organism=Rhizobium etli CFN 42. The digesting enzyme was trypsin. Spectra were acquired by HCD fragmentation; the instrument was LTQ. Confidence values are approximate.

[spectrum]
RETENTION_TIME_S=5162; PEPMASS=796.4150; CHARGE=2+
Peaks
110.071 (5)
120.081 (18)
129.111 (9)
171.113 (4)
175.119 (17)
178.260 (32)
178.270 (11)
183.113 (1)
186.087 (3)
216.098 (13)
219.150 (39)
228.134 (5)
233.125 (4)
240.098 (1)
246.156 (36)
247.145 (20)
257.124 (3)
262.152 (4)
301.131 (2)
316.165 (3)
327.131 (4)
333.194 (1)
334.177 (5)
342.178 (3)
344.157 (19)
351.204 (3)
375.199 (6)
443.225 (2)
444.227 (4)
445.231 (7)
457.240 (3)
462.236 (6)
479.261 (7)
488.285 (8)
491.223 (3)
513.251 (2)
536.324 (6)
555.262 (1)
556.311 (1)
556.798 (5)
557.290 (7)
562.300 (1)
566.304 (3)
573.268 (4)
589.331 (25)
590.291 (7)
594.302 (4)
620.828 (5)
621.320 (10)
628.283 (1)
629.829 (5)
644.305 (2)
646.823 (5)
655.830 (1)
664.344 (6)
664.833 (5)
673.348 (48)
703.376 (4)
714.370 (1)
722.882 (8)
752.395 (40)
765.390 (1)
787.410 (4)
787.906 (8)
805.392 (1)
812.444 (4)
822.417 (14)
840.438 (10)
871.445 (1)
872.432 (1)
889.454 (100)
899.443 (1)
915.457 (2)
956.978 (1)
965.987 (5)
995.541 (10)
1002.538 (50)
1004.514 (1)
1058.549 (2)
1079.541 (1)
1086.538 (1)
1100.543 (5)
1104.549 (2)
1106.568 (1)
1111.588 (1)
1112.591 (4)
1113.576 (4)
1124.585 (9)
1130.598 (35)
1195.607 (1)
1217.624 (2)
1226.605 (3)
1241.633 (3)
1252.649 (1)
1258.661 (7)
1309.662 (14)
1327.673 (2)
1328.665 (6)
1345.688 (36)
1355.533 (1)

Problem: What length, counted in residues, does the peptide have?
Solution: The peptide has 13 residues.

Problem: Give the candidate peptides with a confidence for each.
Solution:
* FVSQQIHYTLEAR - almost certain, 99%

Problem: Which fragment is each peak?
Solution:
889.454 y7
1002.538 y8
673.348 y11^2
752.395 y6
219.150 a2
1345.688 y11
246.156 y2
1130.598 y9
589.331 y5
247.145 b2
344.157 int(SQQ)
120.081 Imm-F
175.119 y1
216.098 int(SQ)
840.438 b7
621.320 y10-NH3^2
488.285 y4
787.906 prec-NH3^2
722.882 y12^2
590.291 b5
557.290 y9-NH3^2
1258.661 y10
445.231 y7^2
1328.665 b11-H2O
375.199 y3
664.344 y11-H2O^2
462.236 b4
664.833 b11-H2O^2
629.829 y10^2
620.828 y10-H2O^2
110.071 Imm-H
334.177 b3
556.798 y9-H2O^2
787.410 prec-H2O^2
1113.576 y9-NH3
703.376 b6
1112.591 y9-H2O
573.268 b5-NH3
812.444 a7
444.227 b4-H2O
316.165 b3-H2O
257.124 int(QQ)
1241.633 y10-NH3
457.240 int(SQQI)
301.131 int(HY)
1217.624 b10
443.225 int(VSQQ)
1104.549 b9
1327.673 y11-H2O
871.445 y7-H2O
562.300 a5
872.432 y7-NH3
714.370 y12-NH3^2
1086.538 b9-H2O